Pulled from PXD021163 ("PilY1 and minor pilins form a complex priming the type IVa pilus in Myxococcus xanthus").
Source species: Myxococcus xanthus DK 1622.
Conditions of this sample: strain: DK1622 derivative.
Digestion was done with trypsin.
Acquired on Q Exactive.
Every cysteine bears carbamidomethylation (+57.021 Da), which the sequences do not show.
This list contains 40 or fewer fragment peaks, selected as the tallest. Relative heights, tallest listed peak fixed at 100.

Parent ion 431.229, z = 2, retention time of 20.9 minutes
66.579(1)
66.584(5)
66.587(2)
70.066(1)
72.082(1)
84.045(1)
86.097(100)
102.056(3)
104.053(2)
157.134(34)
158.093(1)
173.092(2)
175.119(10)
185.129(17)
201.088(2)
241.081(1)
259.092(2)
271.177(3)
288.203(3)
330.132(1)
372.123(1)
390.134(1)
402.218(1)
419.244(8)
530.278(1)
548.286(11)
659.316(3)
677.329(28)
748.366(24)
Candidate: LAEEMLR
Confidence in the match: 0.99
Mods: none
Chemical formula: C36H64N10O12S
Bonds covered: 6 of 6
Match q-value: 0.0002
Protein's organism: Myxococcus xanthus
Order not shown by the fragments: none
Fragment annotation: imm E-H2O = 84.045, imm L/I = 86.097, imm E = 102.056, imm M = 104.053, a2 = 157.134, y1-NH3 = 158.093, internal AE-CO = 173.092, y1 = 175.119, b2 = 185.129, internal AE = 201.088, internal EE-H2O = 241.081, internal EE = 259.092, y2-NH3 = 271.177, y2 = 288.203, internal AEE = 330.132, internal EEM-H2O = 372.123, internal EEM = 390.134, y3-NH3 = 402.218, y3 = 419.244, y4-H2O = 530.278, y4 = 548.286, y5-H2O = 659.316, y5 = 677.329, y6 = 748.366